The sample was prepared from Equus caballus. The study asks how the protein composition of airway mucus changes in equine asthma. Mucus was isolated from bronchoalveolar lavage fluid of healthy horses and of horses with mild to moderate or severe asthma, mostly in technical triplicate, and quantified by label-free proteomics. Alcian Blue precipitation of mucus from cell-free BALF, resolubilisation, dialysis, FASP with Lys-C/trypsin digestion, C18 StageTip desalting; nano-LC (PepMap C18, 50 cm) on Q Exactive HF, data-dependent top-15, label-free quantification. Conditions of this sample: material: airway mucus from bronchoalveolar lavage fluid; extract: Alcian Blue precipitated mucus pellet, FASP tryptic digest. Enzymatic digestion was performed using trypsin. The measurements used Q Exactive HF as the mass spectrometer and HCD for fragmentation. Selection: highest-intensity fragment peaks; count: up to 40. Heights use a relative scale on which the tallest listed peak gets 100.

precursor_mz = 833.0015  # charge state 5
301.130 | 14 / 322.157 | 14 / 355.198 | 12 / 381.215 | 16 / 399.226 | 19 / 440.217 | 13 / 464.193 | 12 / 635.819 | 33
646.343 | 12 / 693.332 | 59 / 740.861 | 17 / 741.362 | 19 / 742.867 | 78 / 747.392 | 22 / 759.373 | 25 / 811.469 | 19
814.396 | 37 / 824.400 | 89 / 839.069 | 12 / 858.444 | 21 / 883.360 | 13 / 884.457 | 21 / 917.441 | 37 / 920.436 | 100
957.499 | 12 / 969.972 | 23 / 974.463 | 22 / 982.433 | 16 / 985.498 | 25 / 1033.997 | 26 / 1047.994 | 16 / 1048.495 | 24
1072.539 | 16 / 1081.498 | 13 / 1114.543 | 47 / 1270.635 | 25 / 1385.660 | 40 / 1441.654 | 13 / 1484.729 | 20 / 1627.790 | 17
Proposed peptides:
#1 TPTVTC[Carbamidomethyl]VVVDVGHDFPDVQFNWYVDGVETHTATTEPK - 0.99
Modifications: carbamidomethylation on C6 | Precursor error: +5.7 ppm | Cleavages seen: 20 of 36 | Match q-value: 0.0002 | Order taken from the database: T1-V4, T5-V7, V9-D10, V11-D14, P16-D17, G26-V27, A32-K37
Marked peaks:
b17²⁺	920.436
y15²⁺	824.400
y14²⁺	742.867
y13²⁺	693.332
y10	1114.543
y13	1385.660
y16²⁺	917.441
b15²⁺	814.396
y12²⁺	635.819
b19²⁺	1033.997
y9	985.498
b7	759.373
y12	1270.635
y18²⁺ 13C	1048.495
b18²⁺	969.972
y7	747.392
y17²⁺	974.463
y8	884.457
b8	858.444
y14	1484.729
b4	399.226
b7-H2O	741.362
b15	1627.790
b14²⁺	740.861
b10	1072.539
b4-H2O	381.215
y18²⁺	1047.994
int NW	301.130
int PDVQ	440.217
y6	646.343
int NWY	464.193
y3-H2O	355.198